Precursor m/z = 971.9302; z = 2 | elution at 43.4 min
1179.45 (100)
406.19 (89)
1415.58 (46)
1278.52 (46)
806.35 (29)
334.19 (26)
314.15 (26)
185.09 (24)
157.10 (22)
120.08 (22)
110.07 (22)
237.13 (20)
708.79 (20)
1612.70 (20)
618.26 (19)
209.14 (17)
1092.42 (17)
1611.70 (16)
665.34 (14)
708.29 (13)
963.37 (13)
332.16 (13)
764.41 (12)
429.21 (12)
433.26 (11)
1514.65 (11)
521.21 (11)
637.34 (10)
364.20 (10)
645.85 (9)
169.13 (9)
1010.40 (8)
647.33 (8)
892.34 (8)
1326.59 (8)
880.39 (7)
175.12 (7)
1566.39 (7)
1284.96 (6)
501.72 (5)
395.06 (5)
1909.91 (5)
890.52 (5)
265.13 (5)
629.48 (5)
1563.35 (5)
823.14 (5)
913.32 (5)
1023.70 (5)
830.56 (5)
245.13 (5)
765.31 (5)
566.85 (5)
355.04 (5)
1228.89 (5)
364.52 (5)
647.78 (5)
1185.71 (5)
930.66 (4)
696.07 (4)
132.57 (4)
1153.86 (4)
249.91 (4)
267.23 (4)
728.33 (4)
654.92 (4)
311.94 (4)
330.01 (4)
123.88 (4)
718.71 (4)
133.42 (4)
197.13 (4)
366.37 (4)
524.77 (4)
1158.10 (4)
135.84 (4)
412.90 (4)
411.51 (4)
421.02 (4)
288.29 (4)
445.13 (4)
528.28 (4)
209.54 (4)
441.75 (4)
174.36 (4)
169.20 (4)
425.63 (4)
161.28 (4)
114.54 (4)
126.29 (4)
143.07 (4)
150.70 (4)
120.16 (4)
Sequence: SPFPVHVSEAC(cam)NPN(deam)AC(cam)R, probability 0.99
Calculated mass: 1941.8462 Da; Error: -0.2 ppm; Explained intensity: 73%; Bonds covered: 13 of 16; Protein: Filamin-C (FLNC, Q14315); Position in protein: 462-478; Organism: Homo sapiens; Measured neutral mass: 1941.846 Da; Order not fixed by the main ion series: S1-P2, C11-N12, A15-C16
Annotated peaks: 110.07 [imm. H] | 120.08 [imm. F] | 157.10 [a2] | 169.13 [internal-PV-CO] | 175.12 [y1] | 185.09 [b2] | 197.13 [internal-PV] | 209.14 [internal-VH-CO] | 237.13 [internal-VH] | 245.13 [internal-PF] | 314.15 [b3-H2O] | 332.16 [b3] | 334.19 [internal-PVH] | 406.19 [y3] | 429.21 [b4] | 433.26 [internal-PVHV] | 521.21 [y4] | 528.28 [b5] | 618.26 [y5] | 637.34 [a6] | 647.33 [b6-H2O] | 665.34 [b6] | 708.29 [y12(2+)] | 708.79 [y12(2+)+i] | 764.41 [b7] | 806.35 [y14(2+)] | 892.34 [y7] | 963.37 [y8] | 1092.42 [y9] | 1179.45 [y10] | 1278.52 [y11] | 1415.58 [y12] | 1514.65 [y13] | 1611.70 [y14] | 1612.70 [y14+i]

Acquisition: Biological source: Homo sapiens. Sample conditions: clinical group: histologically normal; time: adult; material: colon; extract: basic reversed-phase peptide fractionation; method: basic reversed-phase fractionation, LTQ Orbitrap Elite; fraction: 08. Cleaved with trypsin. Fragmentation method: HCD.